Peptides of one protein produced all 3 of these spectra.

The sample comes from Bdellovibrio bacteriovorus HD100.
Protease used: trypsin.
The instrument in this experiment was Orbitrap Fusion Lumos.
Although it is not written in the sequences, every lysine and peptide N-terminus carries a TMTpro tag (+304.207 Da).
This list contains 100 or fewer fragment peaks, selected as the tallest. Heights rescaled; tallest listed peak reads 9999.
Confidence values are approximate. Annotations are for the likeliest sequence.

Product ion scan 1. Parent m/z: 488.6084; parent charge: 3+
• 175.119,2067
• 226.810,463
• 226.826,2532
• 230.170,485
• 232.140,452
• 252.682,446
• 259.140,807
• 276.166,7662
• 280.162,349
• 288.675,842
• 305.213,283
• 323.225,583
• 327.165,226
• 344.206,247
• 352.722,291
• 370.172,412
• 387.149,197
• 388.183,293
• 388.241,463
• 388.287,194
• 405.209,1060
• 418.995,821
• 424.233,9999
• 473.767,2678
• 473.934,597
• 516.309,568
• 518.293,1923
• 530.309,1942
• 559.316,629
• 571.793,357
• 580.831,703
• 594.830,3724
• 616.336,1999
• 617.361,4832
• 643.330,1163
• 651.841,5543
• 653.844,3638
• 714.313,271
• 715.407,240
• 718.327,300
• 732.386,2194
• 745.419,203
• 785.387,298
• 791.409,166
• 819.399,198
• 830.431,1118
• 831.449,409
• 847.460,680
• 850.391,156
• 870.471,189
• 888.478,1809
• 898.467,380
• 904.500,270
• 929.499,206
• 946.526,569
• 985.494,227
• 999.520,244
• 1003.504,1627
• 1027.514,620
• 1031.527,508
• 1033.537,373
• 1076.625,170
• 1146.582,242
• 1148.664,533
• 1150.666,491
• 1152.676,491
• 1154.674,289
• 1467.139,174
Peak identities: y1 (175.119), y2 (276.166), y3 (405.209), y4 (518.293), y5 (617.361), y6 (732.386), y7 (831.449), y8 (888.478), y9 (1003.504), b2^2 (288.675), b5 (847.460), b5^2 (424.233), b6 (946.526), b6^2 (473.767), b7^2 (530.309), b8^2 (594.830), y2-17 (259.140), y3-17 (388.183), y8-18 (870.471), y9-18 (985.494), b2-17 (559.316), b2-17^2 (280.162), b3-17 (616.336), b4-17 (715.407), b5-17 (830.431), b6-17 (929.499), int DGVD (387.149), tag ion (305.213)
Putative peptide: RDGVDVIETR
Confidence in the match: confident

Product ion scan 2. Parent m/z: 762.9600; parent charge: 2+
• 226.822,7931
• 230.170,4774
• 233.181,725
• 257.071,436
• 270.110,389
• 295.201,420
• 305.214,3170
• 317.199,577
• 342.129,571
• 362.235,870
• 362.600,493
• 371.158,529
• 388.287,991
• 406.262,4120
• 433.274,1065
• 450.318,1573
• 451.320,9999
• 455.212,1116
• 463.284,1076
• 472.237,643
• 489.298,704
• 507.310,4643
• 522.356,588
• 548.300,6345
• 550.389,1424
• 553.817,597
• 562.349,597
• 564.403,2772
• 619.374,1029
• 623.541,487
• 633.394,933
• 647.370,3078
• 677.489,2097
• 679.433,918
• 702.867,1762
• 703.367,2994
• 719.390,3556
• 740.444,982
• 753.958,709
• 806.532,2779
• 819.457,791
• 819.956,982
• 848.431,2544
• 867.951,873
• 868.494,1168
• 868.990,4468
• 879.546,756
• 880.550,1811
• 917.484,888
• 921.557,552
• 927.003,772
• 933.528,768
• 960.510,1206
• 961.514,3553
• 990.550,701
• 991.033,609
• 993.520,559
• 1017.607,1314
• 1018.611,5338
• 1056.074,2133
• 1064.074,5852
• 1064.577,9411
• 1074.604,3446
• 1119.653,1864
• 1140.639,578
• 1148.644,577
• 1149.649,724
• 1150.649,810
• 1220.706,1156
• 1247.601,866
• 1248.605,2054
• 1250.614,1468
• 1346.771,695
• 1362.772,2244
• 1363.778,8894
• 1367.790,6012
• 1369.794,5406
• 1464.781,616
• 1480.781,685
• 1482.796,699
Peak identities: y1 (451.320), y2 (564.403), y3 (677.489), y4 (806.532), y5 (921.557), y6 (1018.611), y7 (1119.653), b1 (406.262), b2 (507.310), b4 (719.390), b5 (848.431), b6 (961.514), b7 (1074.604), b2-18 (489.298), a6 (933.528), prec-18^2 (753.958), int PDE (342.129), int PDEL (455.212), tag ion (305.214)
Putative peptide: TTPDELIK
Confidence in the match: confident
Apparently also in the isolation window: QDVPSFRPGDTVEVK/3 at m/z 761.43, with b2 (548.300), y2 (550.389), b3 (647.370), y3 (679.433), y5 (879.546), y8 (1148.644)

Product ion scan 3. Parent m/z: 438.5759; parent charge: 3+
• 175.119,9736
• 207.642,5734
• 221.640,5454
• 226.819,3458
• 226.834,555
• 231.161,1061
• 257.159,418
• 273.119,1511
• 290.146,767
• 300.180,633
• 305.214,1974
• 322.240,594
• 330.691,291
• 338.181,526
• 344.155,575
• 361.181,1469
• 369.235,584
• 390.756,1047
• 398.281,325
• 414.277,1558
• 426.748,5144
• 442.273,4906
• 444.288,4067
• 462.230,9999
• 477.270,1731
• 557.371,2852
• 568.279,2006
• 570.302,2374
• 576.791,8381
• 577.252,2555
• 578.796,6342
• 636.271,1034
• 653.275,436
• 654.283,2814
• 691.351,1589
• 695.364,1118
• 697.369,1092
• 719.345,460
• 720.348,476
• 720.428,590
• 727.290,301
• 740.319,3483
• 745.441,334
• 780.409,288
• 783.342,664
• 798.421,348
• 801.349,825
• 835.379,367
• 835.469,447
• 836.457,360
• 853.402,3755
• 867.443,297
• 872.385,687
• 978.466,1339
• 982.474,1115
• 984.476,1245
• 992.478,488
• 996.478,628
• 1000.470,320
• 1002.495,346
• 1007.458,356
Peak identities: y1 (175.119), y2 (290.146), y3 (361.181), y4 (462.230), y5 (577.252), y6 (740.319), y7 (853.402), b1^2 (231.161), b3^2 (369.235), b4^2 (426.748), b5^2 (477.270), b7^2 (570.302), y2-17 (273.119), y3-17 (344.155), b2-17 (557.371), b3-17 (720.428), b4-17 (835.469), tag ion (305.214)
Putative peptide: RLYDTADR
Confidence in the match: confident

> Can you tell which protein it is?
Putative sun protein (sun, Q6MNX6).

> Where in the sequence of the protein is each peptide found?
TTPDELIK (153-160), RDGVDVIETR (264-273), RLYDTADR (283-290).

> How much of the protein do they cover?
Sequence coverage: 26/395 residues, 7%.